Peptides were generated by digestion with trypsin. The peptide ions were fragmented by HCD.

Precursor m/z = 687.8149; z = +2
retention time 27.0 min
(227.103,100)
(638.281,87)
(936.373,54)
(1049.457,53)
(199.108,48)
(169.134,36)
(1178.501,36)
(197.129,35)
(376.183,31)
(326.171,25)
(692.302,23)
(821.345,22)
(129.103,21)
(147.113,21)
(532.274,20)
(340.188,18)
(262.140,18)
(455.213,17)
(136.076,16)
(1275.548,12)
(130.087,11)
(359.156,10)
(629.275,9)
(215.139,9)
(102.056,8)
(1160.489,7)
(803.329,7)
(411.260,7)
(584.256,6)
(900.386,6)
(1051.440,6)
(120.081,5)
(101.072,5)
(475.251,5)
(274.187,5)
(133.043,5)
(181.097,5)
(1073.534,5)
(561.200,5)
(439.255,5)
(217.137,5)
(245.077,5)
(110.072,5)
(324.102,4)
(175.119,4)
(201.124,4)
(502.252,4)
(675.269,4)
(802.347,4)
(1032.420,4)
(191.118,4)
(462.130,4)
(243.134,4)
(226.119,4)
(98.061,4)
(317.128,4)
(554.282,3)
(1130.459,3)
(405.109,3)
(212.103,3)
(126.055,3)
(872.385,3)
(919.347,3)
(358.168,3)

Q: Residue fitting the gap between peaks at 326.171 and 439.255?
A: The spacing of 113.084 matches leucine or isoleucine (L/I), whose residue mass is 113.084.

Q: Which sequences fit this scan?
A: VPEIDEC[+57.0215]GVNDK - very high, 99%

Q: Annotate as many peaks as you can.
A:
- y1, 147.113
- y2, 262.140
- y3, 376.183
- y4, 475.251
- y5, 532.274
- y6, 692.302
- y7, 821.345
- y8, 936.373
- y9, 1049.457
- y10, 1178.501
- y11, 1275.548
- y11²⁺, 638.281
- b2, 197.129
- b3, 326.171
- b4, 439.255
- b5, 554.282
- b8, 900.386
- y1-H2O, 129.103
- y1-NH3, 130.087
- y3-H2O, 358.168
- y3-NH3, 359.156
- y7-H2O, 803.329
- y8-NH3, 919.347
- y10-H2O, 1160.489
- y11-H2O²⁺, 629.275
- a2, 169.134
- a4, 411.260
- a8, 872.385
- internal-PE-CO, 199.108
- internal-EI-CO, 215.139
- internal-PE, 227.103
- internal-EI, 243.134
- internal-DE, 245.077
- internal-C[+57.0215]GV, 317.128
- internal-PEI, 340.188
- internal-DEC[+57.0215], 405.109
- internal-PEID, 455.213
- internal-DEC[+57.0215]G, 462.130
- internal-PEIDE, 584.256
- immonium E, 102.056
- immonium C(cam), 133.043

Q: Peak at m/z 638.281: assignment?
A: m/z 638.281: y11²⁺, the last 11 residues (PEIDECGVNDK), charge 2+.

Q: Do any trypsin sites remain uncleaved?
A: No.